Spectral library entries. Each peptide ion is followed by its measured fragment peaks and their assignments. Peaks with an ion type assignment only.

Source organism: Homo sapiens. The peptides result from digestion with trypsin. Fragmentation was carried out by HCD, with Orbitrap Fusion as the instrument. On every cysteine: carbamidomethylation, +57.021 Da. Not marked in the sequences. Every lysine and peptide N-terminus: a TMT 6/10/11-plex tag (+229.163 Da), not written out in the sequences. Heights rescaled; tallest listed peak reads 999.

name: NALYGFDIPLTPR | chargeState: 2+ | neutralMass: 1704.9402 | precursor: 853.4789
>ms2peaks
120.080 | 26 Imm-F
136.075 | 37 Imm-Y
175.118 | 36 y1
183.149 | 24 int. IP-CO
211.144 | 53 int. IP
230.170 | 245 intact tag
255.145 | 163 y2-NH3
272.171 | 137 y2
312.191 | 67 int. PLT
316.217 | 41 a1
320.123 | 26 int. GFD
344.213 | 240 b1
356.192 | 63 y3-NH3
373.219 | 24 y3
387.255 | 120 a2
415.250 | 349 b2
483.187 | 23 int. YGFD
500.340 | 72 a3
528.334 | 366 b3
566.331 | 50 y5-NH3
583.356 | 201 y5
663.401 | 40 a4
678.432 | 28 y6-H2O
691.399 | 214 b4
696.440 | 999 y6
748.420 | 111 b5
811.471 | 56 y7
844.468 | 97 p-H2O²⁺
844.966 | 163 p-NH3²⁺
867.492 | 24 a6
895.490 | 70 b6
958.534 | 33 y8
993.490 | 37 b7-NH3
1010.515 | 963 b7
1015.558 | 215 y9
1095.601 | 31 a8
1123.599 | 278 b8
1178.619 | 290 y10
1291.705 | 146 y11
1333.741 | 44 b10
1362.743 | 145 y12
1434.779 | 30 b11
1435.788 | 33 b11 M+1
Estimated confidence: high

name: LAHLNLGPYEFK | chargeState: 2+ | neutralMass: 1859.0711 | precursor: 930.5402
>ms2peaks
110.071 | 162 Imm-H
136.075 | 102 Imm-Y
230.170 | 999 intact tag
315.260 | 137 a1
343.254 | 463 b1
376.276 | 555 y1
414.291 | 482 b2
523.349 | 380 y2
551.350 | 449 b3
652.387 | 163 y3
664.436 | 358 b4
778.478 | 460 b5
863.567 | 124 a6
891.564 | 264 b6
912.503 | 357 y5
922.026 | 285 p-NH3²⁺
948.584 | 161 b7
969.525 | 767 y6
1082.614 | 327 y7
1179.628 | 91 y8-NH3
1196.651 | 452 y8
1309.733 | 368 y9
1337.747 | 123 b10
1446.792 | 239 y10
1517.832 | 176 y11
Estimated confidence: high

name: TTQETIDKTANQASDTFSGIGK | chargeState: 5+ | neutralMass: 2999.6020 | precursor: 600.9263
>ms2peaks
102.055 | 33 Imm-E
120.081 | 198 Imm-F
217.082 | 26 int. DT
230.170 | 124 intact tag
243.109 | 44 int. NQ
273.694 | 25 y3²⁺
286.103 | 31 int. SDT-H2O
304.113 | 29 int. SDT
314.146 | 26 int. ANQ
331.218 | 25 b1
376.275 | 149 y1
432.265 | 50 b2
433.297 | 999 y2
473.292 | 41 int. DK
546.383 | 81 y3
556.331 | 29 int. DKT-H2O
560.323 | 102 b3
574.343 | 25 int. DKT
597.329 | 41 p-H2O⁵⁺
603.403 | 179 y4
645.378 | 22 int. DKTA
687.426 | 24 int. TIDK
688.396 | 126 b8²⁺
689.365 | 162 b4
690.436 | 168 y5
729.916 | 27 b9-H2O²⁺
738.920 | 109 b9²⁺
765.436 | 29 b10-H2O²⁺
772.402 | 74 b5-H2O
774.439 | 136 b10²⁺
790.415 | 132 b5
831.460 | 113 b11²⁺
837.504 | 43 y6
895.491 | 95 b12²⁺
903.502 | 23 b6
922.499 | 33 b13-NH3²⁺
931.008 | 71 b13²⁺
974.527 | 33 b14²⁺
1018.526 | 36 b7
1023.522 | 28 b15-NH3²⁺
1032.038 | 81 b15²⁺
1073.558 | 45 b16-H2O²⁺
1082.560 | 23 b16²⁺
Estimated confidence: high